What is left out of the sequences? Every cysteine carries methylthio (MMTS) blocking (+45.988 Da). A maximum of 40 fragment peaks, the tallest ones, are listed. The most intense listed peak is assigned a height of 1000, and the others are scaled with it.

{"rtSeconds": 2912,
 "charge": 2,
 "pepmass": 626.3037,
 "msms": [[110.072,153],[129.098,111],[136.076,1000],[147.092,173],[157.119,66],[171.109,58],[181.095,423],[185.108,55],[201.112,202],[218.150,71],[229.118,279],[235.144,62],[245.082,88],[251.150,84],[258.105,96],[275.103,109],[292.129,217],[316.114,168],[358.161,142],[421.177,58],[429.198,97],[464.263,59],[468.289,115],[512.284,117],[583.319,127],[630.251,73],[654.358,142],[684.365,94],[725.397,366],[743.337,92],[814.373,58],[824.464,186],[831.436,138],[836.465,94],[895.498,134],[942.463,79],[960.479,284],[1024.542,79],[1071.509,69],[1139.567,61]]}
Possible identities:
- YQEFTDHLAK [firm]
Modified residues: none | Formula: C57H82N14O18 | Calculated mass: 1250.5932 Da | Precursor error: -0.2 ppm | Share of listed intensity explained: 42% | Backbone bonds with an ion: 6 of 9 | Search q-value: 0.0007 | From protein: Small ribosomal subunit protein uS5 (RPS2, A0A8V0Z985) | Location: 247-256 | Taxon: Gallus gallus | Measured neutral mass: 1250.593 Da | Termini: one end was not made by the enzyme
Identified fragments: 110.072 is immonium H | 136.076 is immonium Y | 218.150 is y2 | 251.150 is internal HL | 275.103 is b2-NH3 | 292.129 is b2 | 468.289 is y4 | 583.319 is y5 | 684.365 is y6 | 831.436 is y7 | 942.463 is y8-H2O | 960.479 is y8 | 1071.509 is y9-NH3

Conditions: The biological material was derived from Gallus gallus. The study asks how chicken astrovirus infection, linked to white chick syndrome, changes the spleen proteome. Twenty-one-day-old specific-pathogen-free White Leghorn chickens were orally infected with the virus or given PBS, and spleens taken 4 days later were compared by label-free quantitative proteomics and integrated with earlier RNA-seq data. Sample conditions: strain: specific-pathogen-free White Leghorn; material: spleen; time: 4 days post-infection. For digestion, trypsin was used. Instrument used: Q Exactive.